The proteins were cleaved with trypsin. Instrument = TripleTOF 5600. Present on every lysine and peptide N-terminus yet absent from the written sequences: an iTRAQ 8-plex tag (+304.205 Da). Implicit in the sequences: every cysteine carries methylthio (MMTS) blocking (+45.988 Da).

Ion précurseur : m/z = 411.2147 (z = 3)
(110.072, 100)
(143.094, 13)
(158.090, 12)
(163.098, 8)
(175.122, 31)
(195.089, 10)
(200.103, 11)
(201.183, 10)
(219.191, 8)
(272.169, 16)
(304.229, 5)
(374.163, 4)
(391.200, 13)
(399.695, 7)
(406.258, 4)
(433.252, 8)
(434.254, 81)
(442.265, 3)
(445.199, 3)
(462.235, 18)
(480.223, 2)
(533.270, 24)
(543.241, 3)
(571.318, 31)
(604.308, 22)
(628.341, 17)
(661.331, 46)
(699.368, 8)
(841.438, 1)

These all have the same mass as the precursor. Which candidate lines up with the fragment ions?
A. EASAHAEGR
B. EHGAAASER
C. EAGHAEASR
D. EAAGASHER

B, i.e. EHGAAASER.

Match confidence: near certain
Fragment matches: imm. H at 110.072, y1-NH3 at 158.090, y1 at 175.122, internal-HG at 195.089, internal-GAA at 200.103, y3-NH3 at 374.163, y3 at 391.200, y8++ at 399.695, a1 at 406.258, b1 at 434.254, y4-NH3 at 445.199, y4 at 462.235, y5 at 533.270, b2 at 571.318, y6 at 604.308, b3 at 628.341, y7 at 661.331, b4 at 699.368, b6 at 841.438